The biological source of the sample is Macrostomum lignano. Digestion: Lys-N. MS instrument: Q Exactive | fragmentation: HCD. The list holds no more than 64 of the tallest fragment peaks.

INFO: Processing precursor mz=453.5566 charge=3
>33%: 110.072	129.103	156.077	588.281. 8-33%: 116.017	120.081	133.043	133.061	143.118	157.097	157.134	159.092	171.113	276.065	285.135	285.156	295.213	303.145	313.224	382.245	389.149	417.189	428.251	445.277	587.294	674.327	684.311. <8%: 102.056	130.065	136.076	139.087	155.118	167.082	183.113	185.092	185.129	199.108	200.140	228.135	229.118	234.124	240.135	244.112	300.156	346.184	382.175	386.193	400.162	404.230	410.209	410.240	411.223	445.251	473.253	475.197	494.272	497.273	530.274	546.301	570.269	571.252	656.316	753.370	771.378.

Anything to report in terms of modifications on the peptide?
Yes, the peptide bears carbamidomethylation on C5.

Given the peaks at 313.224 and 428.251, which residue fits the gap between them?
The two peaks differ by 115.027; this matches aspartate (D), residue mass 115.027.

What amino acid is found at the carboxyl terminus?
H (histidine).

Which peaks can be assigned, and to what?
110.072: immonium H, 120.081: immonium F, 133.043: immonium C(cam), 143.118: GI-CO internal, 156.077: y1, 157.097: PS-CO internal, 157.134: AI-CO internal, 167.082: PS-H2O internal, 171.113: GI internal, 183.113: b2-NH3, 185.092: PS internal, 185.129: AI internal, 200.140: b2, 228.135: IN internal, 229.118: ID internal, 276.065: DC(+57.02) internal, 285.135: y2-H2O, 285.156: GIN internal, 295.213: b3-H2O, 300.156: AID internal, 303.145: y2, 313.224: b3, 386.193: y7^2, 389.149: IDC(+57.02) internal, 400.162: y3-NH3, 410.240: b4-H2O, 411.223: b4-NH3, 417.189: y3, 428.251: b4, 530.274: y4, 570.269: b5-H2O, 571.252: b5-NH3, 587.294: y5, 588.281: b5, 656.316: y6-H2O, 674.327: y6, 753.370: y7-H2O, 771.378: y7

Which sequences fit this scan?
  KAIDC(+57.02)PSGINFH: 0.99

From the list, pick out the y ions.
y1, y2, y3, y4, y5, y6 and y7.